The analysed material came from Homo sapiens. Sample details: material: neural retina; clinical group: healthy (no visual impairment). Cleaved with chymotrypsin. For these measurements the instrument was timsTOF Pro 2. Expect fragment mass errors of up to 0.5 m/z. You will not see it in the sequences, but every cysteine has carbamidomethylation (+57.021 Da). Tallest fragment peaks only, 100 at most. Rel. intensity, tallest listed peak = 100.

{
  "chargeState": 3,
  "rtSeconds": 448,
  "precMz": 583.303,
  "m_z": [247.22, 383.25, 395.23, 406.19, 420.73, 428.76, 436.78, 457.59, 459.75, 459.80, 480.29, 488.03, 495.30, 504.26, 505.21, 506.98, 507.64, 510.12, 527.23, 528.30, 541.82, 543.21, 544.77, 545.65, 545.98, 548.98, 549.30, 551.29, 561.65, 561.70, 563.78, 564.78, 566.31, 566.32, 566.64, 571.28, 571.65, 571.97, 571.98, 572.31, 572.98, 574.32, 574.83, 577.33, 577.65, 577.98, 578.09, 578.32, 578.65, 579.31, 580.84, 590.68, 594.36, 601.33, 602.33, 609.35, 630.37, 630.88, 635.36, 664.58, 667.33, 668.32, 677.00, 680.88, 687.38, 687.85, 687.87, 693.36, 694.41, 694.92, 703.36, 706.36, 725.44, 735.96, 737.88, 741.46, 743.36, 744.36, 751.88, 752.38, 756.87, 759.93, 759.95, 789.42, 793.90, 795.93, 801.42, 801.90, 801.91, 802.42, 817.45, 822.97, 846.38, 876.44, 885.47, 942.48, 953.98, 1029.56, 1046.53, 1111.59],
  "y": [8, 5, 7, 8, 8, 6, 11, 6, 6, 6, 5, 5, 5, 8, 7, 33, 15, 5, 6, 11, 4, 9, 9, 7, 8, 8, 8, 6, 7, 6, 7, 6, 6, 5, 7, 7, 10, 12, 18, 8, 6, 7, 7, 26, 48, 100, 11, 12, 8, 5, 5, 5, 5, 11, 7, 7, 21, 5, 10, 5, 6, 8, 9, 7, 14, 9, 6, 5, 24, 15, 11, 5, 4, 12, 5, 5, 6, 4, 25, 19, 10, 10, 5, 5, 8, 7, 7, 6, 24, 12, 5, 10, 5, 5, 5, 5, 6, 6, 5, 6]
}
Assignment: NDMKVRKSSTPEEVK
How sure: near certain
PTMs: none | Cleavages seen: 12 of 14 | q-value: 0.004 | Protein match: Cofilin-1 (CFL1, P23528) | Position in protein: 16-30 | Measured neutral mass: 1746.887 Da
Identified fragments: 577.65: precursor-H2O 3+ | 506.98: y13 3+ | 751.88: b13 2+ | 694.41: y12 2+ | 630.37: y11 2+ | 571.98: y10-H2O 2+ | 687.38: b12 2+ | 436.78: b7 2+ | 601.33: y5 | 759.93: y13 2+ | 504.26: y4 | 395.23: y7 2+ | 876.44: y8 | 817.45: y14 2+ | 1046.53: b9 | 580.84: y10 2+ | 789.42: y7